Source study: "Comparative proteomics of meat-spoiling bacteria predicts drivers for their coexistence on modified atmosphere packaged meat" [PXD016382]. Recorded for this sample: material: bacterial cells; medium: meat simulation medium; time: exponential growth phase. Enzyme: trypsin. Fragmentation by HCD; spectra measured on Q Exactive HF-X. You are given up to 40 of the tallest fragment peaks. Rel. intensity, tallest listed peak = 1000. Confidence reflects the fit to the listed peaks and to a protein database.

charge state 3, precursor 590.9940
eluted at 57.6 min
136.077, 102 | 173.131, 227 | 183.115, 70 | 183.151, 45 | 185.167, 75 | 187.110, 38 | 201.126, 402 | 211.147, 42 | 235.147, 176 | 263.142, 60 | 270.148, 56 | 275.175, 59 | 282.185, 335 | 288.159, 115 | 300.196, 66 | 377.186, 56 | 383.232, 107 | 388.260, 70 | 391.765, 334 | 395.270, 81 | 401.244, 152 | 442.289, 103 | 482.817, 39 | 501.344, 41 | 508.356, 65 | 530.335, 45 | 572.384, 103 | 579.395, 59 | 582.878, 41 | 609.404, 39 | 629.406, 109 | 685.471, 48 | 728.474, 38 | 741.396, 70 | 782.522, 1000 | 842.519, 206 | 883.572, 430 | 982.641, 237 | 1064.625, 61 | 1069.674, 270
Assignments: 741.396 y6, 1064.625 y9, 185.167 a2, 300.196 a3
Proposed sequence: VLDFTMPLLPEDKPR
Probability: 0.60
Not ruled out: -
Measured neutral mass: 1769.960 Da